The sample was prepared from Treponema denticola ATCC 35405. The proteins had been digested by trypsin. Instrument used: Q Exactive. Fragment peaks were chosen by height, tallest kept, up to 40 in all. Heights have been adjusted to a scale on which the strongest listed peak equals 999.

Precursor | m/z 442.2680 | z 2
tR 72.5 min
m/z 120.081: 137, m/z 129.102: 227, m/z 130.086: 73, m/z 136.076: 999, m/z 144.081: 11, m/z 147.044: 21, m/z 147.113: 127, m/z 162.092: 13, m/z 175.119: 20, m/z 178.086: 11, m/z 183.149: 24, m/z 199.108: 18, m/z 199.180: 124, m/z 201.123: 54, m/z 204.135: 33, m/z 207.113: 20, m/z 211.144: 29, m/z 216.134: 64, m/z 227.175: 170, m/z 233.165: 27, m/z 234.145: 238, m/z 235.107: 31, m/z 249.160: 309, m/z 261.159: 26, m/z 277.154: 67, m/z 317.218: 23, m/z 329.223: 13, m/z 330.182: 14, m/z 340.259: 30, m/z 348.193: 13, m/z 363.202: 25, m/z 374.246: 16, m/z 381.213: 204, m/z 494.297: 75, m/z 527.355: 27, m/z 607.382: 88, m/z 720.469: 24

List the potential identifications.
YLLLFSK
Chance of being right: 0.99

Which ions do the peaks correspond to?
imm. F: 120.081
y1-H2O: 129.102
y1-NH3: 130.086
imm. Y: 136.076
y1: 147.113
int(LL-CO): 199.180
int(FS-CO): 207.113
y2-H2O: 216.134
int(LL): 227.175
int(LF-CO): 233.165
y2: 234.145
int(FS): 235.107
a2: 249.160
int(LF): 261.159
b2: 277.154
int(LFS-H2O): 330.182
int(LLL): 340.259
int(LFS): 348.193
y3-H2O: 363.202
int(LLF): 374.246
y3: 381.213
y4: 494.297
y5: 607.382
y6: 720.469

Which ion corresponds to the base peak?
The ion observed at m/z 136.076 is imm. Y. It represents the immonium ion of tyrosine.